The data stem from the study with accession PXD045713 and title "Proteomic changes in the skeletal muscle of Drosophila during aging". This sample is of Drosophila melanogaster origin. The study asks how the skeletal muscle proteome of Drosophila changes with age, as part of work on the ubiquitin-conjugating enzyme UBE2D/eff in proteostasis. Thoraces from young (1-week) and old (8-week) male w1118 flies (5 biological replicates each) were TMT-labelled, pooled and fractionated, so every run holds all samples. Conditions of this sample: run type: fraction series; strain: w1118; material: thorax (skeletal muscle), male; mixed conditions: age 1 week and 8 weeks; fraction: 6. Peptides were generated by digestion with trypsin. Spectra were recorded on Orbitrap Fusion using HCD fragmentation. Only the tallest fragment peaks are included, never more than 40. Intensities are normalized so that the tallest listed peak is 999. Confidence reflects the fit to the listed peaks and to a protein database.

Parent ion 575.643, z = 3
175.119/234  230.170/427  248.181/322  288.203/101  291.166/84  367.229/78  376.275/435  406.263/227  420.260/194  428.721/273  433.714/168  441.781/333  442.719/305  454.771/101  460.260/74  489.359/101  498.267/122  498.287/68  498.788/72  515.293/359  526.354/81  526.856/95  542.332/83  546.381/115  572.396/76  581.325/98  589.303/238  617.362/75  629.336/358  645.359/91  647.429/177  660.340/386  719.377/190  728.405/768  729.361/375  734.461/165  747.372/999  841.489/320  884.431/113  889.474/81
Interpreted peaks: 175.119: y1 | 515.293: y5 | 629.336: y6 | 728.405: y7 | 841.489: y8 | 460.260: b2 | 589.303: b3 | 660.340: b4 | 747.372: b5 | 884.431: b6 | 442.719: b6++ | 498.267: y5-NH3 | 729.361: b5-H2O | 433.714: b6-H2O++ | 719.377: a5 | 230.170: tag ion
What it could be:
* [TMT6plex]-TEEASHIVNPSGVR (99%)
Elemental formula: C70[13C]4H122N21[15N]O25
Monoisotopic mass: 1723.9056 Da
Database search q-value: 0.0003
Measured neutral mass: 1723.907 Da
Order not fixed by the main ion series: T1-E2, P10-V13